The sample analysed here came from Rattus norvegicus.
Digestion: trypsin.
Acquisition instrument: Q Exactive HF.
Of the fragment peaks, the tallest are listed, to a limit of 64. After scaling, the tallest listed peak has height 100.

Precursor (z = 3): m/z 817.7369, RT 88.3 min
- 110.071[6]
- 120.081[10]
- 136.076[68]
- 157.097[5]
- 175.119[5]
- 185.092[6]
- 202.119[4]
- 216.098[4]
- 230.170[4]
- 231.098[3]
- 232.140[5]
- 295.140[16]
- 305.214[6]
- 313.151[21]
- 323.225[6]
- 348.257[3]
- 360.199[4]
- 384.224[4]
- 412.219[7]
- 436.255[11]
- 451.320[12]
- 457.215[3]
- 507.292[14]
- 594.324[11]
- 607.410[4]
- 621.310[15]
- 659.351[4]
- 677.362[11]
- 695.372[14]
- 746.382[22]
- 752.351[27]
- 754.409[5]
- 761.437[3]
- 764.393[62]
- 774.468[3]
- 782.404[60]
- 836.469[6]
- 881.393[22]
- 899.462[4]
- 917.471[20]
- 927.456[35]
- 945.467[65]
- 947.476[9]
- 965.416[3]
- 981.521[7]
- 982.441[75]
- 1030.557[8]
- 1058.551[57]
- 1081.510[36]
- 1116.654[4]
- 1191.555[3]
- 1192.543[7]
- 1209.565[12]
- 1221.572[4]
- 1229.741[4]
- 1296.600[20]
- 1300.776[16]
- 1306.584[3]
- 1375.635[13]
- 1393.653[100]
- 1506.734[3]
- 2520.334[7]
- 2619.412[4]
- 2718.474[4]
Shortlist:
#1 [TMTpro]-MASTSYLPSQVTEMFNQGR (prob. 0.99)
Modified residues: a TMTpro tag on the N-terminus
Error: -0.2 ppm
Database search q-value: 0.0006
From protein: WD repeat domain phosphoinositide-interacting protein 2 (Wipi2, Q6AY57)
Residues: 282-300
Cleavage: one end was not made by the enzyme
Residues the ladder does not order: F15-N16
Peak labels: immonium F at 120.081 | immonium Y at 136.076 | internal PS-CO at 157.097 | y1 at 175.119 | internal PS at 185.092 | internal SQ at 216.098 | internal TE at 231.098 | y2 at 232.140 | internal PSQ-H2O at 295.140 | whole tag at 305.214 | internal PSQ at 313.151 | y3 at 360.199 | internal PSQV at 412.219 | b1 at 436.255 | y4-NH3 at 457.215 | b2 at 507.292 | b3 at 594.324 | y5 at 621.310 | b4-H2O at 677.362 | b4 at 695.372 | y6 at 752.351 | a5 at 754.409 | b5-H2O at 764.393 | b5 at 782.404 | y7 at 881.393 | a6 at 917.471 | b6-H2O at 927.456 | b6 at 945.467 | y8-NH3 at 965.416 | y8 at 982.441 | a7 at 1030.557 | b7 at 1058.551 | y9 at 1081.510 | y10-H2O at 1191.555 | y10-NH3 at 1192.543 | y10 at 1209.565 | y11 at 1296.600 | y12-H2O at 1375.635 | y12 at 1393.653 | y13 at 1506.734